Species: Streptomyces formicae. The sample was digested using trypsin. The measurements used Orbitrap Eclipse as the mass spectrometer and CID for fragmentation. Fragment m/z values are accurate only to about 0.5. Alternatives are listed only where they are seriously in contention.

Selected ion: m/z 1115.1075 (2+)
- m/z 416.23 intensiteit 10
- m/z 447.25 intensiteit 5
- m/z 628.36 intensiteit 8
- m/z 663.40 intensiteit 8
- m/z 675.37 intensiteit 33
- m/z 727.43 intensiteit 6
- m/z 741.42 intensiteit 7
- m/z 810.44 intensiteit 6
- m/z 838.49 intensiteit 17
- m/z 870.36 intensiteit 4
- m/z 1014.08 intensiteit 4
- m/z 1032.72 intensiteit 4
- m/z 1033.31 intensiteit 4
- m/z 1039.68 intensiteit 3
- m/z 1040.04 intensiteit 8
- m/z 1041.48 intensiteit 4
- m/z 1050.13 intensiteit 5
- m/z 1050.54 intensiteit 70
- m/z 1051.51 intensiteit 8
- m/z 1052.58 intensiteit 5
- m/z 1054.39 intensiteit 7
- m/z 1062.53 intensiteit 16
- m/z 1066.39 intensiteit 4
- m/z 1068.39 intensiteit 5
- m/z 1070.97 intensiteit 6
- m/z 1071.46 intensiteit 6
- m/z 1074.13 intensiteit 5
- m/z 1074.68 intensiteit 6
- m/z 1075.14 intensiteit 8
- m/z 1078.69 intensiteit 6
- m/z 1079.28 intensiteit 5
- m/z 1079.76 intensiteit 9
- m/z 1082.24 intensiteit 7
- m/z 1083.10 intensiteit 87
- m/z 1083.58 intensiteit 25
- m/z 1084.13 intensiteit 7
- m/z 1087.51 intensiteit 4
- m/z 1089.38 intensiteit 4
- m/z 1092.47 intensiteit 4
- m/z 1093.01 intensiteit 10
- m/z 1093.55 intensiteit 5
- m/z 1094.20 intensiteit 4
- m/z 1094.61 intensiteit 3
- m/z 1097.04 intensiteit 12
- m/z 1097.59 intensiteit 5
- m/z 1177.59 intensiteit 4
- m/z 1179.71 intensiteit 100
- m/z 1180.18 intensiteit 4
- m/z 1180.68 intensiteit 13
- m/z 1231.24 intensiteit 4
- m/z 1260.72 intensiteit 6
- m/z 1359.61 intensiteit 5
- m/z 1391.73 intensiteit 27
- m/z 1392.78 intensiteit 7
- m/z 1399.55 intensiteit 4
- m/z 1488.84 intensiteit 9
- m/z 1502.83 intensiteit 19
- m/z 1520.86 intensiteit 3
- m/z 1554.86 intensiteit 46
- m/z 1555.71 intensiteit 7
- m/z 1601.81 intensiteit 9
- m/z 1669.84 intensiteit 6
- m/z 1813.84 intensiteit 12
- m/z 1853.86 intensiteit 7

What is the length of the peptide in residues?
18 amino acid residues.

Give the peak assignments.
y4 at 416.23, y6 +PD at 628.36, y7 +L at 741.42, y8 +E at 870.36, y11 +PLV at 1179.71, y13 +PD at 1391.73, y14 +Y at 1554.86, y15 +D at 1669.84, b2 +(tmtpro)-AA at 447.25, b4 +ID at 675.37, b5 +Y at 838.49, b7 +PD at 1050.54, b9 +PL at 1260.72, b10 +V at 1359.61, b11 +E at 1488.84, b12 +L at 1601.81, b14 +PD at 1813.84, a5 at 810.44, b7 isotope at 1051.51, y13 isotope at 1392.78, y14 isotope at 1555.71

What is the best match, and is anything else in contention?
(tmtpro)-AAIDYPDPLVELPDGLAR, probability 99%